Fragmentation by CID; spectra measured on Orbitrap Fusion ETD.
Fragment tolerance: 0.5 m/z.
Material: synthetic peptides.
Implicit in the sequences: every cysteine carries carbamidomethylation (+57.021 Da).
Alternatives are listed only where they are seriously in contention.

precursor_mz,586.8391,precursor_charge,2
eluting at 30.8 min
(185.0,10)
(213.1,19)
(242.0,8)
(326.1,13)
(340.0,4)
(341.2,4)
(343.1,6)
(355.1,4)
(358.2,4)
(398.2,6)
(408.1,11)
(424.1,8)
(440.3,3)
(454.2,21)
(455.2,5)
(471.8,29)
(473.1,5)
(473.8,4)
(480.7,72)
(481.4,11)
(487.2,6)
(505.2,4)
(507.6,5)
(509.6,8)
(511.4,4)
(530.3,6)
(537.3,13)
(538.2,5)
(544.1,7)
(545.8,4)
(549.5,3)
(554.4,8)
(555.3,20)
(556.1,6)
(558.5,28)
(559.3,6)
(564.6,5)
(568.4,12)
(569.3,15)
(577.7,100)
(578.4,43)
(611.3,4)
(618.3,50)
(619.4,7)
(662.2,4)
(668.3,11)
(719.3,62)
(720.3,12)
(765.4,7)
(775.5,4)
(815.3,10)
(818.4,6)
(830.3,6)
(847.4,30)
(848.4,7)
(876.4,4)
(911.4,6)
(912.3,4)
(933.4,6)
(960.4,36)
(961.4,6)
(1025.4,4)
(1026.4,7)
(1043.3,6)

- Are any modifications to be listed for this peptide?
  Yes. What should be reported: oxidation on M9.

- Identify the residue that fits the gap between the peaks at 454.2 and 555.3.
  The match is threonine (T): gap 101.1, residue mass 101.0.

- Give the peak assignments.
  {"408.1": "y(3)", "618.3": "y(5)", "719.3": "y(6)", "847.4": "y(7)", "424.1": "y(7)^2", "960.4": "y(8)", "480.7": "y(8)^2", "213.1": "b(2)", "326.1": "b(3)", "454.2": "b(4)", "555.3": "b(5)", "765.4": "b(7)", "1026.4": "b(9)", "830.3": "y(7)-17", "471.8": "y(8)-18^2", "185.0": "a(2)", "537.3": "b(5)-18 or y(9)^2", "577.7": "precursor-18^2", "455.2": "b(4) isotope", "556.1": "b(5) isotope", "619.4": "y(5) isotope", "720.3": "y(6) isotope", "848.4": "y(7) isotope", "961.4": "y(8) isotope"}

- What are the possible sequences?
  VIIQTPINM(ox)K
Match probability: 0.99

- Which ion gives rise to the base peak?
  m/z 577.7: precursor-18^2, the whole peptide after loss of water.

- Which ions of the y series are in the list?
  y3, y5, y6, y7 and y8.

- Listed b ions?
  b2, b3, b4, b5, b7 and b9.

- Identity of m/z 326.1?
  The m/z 326.1 peak is b(3), meaning the first 3 residues (VII), charge 1+.